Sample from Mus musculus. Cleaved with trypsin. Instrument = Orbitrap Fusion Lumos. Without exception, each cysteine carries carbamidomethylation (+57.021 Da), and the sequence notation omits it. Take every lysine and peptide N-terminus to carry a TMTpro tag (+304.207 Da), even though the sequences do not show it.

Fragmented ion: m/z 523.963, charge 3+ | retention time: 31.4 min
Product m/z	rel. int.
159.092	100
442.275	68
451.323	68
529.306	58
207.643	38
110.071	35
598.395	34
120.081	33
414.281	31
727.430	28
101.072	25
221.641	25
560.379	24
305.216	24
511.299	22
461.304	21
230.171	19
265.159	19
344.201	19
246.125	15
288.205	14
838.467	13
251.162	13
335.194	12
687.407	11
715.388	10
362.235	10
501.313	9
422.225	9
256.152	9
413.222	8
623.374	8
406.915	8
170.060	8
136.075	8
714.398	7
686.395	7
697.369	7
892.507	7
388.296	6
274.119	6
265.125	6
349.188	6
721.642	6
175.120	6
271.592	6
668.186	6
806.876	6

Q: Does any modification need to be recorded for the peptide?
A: No, there is none to report.

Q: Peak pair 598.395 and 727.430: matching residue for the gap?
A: The two peaks differ by 129.035; this matches glutamate (E), residue mass 129.043.

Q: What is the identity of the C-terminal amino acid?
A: Residue: lysine (K).

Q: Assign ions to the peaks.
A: 451.32 is y1; 598.40 is y2; 727.43 is y3; 442.28 is b1; 221.64 is b1++; 529.31 is b2; 265.16 is b2++; 715.39 is b3; 422.23 is b4++; 838.47 is y4-NH3; 511.30 is b2-H2O; 256.15 is b2-H2O++; 697.37 is b3-H2O; 349.19 is b3-H2O++; 413.22 is b4-H2O++; 414.28 is a1; 501.31 is a2; 246.13 is SW-CO internal; 274.12 is SW internal; 101.07 is imm Q; 110.07 is imm H; 120.08 is imm F; 159.09 is imm W; 305.22 is intact tag

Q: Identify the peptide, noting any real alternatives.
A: HSWQEFK
Confidence: 0.99

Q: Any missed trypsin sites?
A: None present.

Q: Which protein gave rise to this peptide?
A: Phosphatidylinositol 3,4,5-trisphosphate-dependent Rac exchanger 1 protein (Prex1, Q69ZK0), residues 1246 to 1252.